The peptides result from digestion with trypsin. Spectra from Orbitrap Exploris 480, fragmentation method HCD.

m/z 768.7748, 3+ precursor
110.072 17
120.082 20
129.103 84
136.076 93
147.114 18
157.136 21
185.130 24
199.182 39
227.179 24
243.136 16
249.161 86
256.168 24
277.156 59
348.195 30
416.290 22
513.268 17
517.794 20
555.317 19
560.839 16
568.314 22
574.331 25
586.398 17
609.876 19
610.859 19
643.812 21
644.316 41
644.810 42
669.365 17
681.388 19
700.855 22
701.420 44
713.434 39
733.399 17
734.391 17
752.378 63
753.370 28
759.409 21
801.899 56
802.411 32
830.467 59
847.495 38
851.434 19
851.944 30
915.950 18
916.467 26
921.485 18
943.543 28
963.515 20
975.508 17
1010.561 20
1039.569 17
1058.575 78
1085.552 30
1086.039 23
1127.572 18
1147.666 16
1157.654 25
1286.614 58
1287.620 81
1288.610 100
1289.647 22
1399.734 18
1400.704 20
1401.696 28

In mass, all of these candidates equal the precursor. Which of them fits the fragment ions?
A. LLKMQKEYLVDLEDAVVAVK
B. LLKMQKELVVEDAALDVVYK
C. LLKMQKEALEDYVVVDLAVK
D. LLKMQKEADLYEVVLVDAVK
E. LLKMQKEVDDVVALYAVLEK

Final answer: A, LLKMQKEYLVDLEDAVVAVK. The b and y ion matches total 15 for A, 4 for B, 4 for C, 4 for D and 4 for E.

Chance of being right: 99%
Matched peaks: 129.103 y1-H2O | 136.076 Y immonium | 147.114 y1 | 199.182 a2 | 227.179 b2 | 416.290 y4 | 517.794 b8 2+ | 574.331 b9 2+ | 586.398 y6 | 681.388 b11 2+ | 701.420 y7 | 830.467 y8 | 851.434 b14-NH3 2+ | 943.543 y9 | 975.508 y17 2+ | 1039.569 y18 2+ | 1058.575 y10 | 1147.666 b9 | 1157.654 y11